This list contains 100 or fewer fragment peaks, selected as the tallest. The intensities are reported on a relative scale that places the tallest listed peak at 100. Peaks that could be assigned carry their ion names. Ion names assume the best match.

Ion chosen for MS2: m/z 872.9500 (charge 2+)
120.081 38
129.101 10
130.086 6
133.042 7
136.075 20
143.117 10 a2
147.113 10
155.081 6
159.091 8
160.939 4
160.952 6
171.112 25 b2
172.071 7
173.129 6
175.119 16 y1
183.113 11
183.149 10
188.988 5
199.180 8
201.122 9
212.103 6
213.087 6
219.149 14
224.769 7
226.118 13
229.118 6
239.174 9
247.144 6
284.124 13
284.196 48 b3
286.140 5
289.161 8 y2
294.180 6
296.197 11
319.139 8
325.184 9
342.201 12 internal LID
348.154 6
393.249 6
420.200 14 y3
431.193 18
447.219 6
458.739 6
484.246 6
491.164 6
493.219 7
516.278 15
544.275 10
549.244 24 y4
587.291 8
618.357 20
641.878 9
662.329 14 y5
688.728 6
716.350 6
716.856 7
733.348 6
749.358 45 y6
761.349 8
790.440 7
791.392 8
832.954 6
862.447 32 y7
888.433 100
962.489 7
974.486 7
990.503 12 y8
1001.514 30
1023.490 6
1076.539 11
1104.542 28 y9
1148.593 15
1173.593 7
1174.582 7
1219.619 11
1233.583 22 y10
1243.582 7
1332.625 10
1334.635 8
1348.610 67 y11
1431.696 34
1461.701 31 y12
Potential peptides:
  GLLIDENQLSLEMNR 99%
Calculated monoisotopic mass: 1743.8825 Da
Bonds covered: 13 of 14
Species: Canis lupus
Residues the ladder does not order: G1-L2

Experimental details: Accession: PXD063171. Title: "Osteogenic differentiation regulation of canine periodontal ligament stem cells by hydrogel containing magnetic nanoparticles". Sample: Canis lupus lupus. Recorded for this sample: material: periodontal ligament stem cells. The peptides result from digestion with trypsin. Instrument used: Q Exactive.